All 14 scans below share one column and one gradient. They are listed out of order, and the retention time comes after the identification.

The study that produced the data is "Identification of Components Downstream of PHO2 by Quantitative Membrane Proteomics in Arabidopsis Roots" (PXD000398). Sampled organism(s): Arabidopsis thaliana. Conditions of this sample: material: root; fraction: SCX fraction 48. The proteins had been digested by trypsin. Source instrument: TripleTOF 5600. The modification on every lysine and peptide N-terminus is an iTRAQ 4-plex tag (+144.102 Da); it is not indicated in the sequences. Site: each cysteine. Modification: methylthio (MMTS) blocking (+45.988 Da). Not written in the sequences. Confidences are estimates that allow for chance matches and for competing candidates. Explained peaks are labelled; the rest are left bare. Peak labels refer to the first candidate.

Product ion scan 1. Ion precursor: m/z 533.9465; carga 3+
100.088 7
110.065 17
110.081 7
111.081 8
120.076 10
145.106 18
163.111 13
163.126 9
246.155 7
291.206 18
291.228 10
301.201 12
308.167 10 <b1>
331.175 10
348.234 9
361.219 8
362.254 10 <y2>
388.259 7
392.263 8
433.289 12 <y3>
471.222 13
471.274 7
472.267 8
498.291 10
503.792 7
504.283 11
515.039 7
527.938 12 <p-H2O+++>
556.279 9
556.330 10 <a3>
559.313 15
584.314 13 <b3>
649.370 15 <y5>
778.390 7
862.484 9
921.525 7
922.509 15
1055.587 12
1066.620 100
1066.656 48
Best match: YYIHTEDTAAK (prob. 98%)
Recorded at 24.7 min

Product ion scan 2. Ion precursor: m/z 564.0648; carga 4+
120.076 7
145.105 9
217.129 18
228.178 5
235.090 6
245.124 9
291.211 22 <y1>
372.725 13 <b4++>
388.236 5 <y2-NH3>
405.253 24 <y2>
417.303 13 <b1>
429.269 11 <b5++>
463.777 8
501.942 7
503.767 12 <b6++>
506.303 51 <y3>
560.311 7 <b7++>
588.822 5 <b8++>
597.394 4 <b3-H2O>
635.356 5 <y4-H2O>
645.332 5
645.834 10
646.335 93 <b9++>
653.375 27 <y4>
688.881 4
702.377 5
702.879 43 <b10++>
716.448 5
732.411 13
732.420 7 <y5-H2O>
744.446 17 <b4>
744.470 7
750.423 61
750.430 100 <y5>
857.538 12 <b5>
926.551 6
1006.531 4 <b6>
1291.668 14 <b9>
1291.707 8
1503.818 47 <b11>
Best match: KPTELCLGDLVPFTNK (prob. 99%)
Recorded at 73.9 min

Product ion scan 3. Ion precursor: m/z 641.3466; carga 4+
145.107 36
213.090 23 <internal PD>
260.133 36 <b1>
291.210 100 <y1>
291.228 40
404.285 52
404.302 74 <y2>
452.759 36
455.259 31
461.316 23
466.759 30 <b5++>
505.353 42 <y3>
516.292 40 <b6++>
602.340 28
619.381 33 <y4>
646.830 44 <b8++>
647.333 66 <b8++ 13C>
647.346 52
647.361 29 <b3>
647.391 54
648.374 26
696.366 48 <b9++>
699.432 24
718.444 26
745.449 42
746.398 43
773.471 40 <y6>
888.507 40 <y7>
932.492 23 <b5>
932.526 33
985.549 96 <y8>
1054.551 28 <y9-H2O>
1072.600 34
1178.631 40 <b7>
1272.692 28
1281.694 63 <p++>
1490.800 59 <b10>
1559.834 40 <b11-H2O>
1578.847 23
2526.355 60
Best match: DKDVWVM[+15.9949]NVVSPDGPNTLK (prob. 99%)
Recorded at 49.0 min

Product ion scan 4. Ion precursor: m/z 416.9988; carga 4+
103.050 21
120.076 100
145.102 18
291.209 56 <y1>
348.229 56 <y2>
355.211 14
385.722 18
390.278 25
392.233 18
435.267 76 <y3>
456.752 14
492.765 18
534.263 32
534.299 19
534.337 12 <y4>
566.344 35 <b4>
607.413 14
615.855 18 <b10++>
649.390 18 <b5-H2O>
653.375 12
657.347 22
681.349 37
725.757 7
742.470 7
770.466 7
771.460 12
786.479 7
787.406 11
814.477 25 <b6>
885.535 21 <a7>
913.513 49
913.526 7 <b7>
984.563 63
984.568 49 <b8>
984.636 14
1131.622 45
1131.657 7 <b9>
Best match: ARPPTFVAFVSGK (prob. 99%)
Recorded at 48.6 min

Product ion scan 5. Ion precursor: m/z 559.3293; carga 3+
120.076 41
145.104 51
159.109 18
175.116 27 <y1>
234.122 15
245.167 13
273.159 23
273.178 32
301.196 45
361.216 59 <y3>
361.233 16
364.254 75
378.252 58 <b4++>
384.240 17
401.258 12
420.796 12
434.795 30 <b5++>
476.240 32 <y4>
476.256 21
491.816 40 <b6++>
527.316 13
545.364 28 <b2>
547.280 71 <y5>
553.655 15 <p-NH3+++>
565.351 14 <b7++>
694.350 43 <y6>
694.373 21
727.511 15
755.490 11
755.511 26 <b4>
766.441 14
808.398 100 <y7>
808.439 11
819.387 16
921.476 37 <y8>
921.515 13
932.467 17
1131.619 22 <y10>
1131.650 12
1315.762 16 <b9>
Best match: QKPIINFADSVR (prob. 99%)
Recorded at 41.5 min

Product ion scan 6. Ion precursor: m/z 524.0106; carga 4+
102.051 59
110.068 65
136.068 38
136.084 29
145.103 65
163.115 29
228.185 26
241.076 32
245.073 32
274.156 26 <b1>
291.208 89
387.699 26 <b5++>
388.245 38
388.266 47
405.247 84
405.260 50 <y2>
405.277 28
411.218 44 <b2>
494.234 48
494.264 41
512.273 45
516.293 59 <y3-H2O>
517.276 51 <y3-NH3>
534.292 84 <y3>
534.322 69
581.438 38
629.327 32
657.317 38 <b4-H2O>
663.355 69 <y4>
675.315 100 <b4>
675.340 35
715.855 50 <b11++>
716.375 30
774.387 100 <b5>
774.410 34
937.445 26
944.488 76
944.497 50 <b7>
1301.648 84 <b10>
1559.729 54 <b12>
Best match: EHTYVIGLEDEEENK (prob. 99%)
Recorded at 35.8 min

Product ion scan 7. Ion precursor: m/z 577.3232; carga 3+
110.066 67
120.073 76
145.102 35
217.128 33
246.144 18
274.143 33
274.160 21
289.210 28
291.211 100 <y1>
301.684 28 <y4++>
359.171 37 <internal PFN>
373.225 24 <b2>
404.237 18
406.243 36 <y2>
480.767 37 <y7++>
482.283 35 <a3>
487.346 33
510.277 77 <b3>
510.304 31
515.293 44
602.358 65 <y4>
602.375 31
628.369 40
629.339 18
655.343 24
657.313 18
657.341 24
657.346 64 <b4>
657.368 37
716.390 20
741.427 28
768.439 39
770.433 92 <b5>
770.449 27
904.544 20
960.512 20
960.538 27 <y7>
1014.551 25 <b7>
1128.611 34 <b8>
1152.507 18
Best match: EVHFLPFNPVDK (prob. 99%)
Recorded at 54.8 min

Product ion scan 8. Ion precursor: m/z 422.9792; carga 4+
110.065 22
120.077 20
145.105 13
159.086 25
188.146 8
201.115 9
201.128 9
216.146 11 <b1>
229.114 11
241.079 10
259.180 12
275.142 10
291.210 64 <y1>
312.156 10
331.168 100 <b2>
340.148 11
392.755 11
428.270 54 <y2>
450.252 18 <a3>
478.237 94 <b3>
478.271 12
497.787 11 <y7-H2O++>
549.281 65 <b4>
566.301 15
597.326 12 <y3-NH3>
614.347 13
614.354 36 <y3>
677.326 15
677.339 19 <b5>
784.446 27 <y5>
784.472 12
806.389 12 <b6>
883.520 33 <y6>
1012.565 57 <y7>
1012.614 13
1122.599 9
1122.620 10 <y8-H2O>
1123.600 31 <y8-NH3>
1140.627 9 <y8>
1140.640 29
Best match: ADFAQEVAVWHK (prob. 99%)
Recorded at 49.5 min

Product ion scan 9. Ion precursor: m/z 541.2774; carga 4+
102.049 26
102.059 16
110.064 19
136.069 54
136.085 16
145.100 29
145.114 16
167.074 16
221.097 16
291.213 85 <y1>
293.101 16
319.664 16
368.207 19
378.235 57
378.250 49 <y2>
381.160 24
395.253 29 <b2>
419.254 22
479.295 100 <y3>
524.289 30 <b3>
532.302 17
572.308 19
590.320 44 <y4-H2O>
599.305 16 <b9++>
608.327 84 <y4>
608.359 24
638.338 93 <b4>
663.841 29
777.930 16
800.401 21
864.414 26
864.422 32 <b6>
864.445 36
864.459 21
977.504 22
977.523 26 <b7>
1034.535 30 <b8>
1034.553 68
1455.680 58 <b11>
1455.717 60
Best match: IHENPELGYEEVETSK (prob. 99%)
Recorded at 34.6 min

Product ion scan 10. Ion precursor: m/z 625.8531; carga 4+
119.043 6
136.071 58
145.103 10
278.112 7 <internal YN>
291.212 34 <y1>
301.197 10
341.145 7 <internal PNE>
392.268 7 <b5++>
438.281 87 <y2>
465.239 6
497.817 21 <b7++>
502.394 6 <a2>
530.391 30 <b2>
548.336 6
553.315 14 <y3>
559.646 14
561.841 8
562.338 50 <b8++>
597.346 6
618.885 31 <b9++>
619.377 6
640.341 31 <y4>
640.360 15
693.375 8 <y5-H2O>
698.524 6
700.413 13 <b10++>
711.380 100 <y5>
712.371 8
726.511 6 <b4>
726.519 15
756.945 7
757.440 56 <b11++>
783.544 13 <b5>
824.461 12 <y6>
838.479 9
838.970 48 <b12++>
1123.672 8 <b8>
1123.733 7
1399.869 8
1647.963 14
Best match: LKPVGPNELYNYIASDFK (prob. 99%)
Recorded at 83.1 min

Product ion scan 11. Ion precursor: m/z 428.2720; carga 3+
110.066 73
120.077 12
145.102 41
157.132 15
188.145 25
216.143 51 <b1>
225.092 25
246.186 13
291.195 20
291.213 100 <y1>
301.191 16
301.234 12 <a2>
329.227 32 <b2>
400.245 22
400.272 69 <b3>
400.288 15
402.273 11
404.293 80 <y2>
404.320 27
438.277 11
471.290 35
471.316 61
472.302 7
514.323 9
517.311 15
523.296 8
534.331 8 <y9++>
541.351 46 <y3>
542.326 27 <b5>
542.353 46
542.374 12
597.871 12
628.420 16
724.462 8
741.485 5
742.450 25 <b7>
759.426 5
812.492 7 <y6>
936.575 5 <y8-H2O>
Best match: AIAAAISHLK (prob. 99%)
Recorded at 43.7 min

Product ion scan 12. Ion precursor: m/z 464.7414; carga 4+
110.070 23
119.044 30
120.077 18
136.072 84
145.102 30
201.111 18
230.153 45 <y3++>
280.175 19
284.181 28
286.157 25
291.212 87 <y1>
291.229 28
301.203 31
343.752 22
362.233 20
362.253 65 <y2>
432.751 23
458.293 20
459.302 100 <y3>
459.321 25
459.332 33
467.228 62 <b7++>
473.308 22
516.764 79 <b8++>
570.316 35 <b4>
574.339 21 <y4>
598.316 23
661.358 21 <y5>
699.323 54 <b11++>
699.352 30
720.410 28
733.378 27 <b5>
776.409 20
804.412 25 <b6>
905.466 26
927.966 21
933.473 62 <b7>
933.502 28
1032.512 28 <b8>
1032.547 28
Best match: RPGDYAEVYSDPAK (prob. 99%)
Recorded at 27.6 min

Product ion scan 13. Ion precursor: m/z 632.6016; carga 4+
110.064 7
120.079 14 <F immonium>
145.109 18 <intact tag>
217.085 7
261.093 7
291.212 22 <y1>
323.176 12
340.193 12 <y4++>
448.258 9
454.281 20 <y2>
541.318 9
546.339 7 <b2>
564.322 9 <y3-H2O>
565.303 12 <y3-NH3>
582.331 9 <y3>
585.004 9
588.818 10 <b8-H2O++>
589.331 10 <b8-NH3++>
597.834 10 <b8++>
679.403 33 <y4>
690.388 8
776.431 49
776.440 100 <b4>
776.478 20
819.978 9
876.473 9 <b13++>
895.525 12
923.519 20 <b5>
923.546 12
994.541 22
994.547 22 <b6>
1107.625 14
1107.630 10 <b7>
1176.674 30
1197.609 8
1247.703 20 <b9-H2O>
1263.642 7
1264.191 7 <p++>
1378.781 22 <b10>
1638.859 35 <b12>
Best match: KETEFALSALMEIPPQYK (prob. 99%)
Recorded at 76.6 min

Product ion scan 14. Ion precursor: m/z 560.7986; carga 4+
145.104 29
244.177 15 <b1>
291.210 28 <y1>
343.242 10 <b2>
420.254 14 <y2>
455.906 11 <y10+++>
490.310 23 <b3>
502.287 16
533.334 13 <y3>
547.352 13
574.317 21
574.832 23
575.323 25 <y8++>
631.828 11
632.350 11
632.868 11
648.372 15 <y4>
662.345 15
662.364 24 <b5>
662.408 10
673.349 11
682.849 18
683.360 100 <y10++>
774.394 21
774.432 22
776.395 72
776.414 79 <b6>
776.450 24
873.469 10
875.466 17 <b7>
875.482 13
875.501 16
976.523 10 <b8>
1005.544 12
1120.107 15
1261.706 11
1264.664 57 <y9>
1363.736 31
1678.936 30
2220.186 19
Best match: VVFGDNVTDGGKDDLEK (prob. 99%)
Recorded at 38.4 min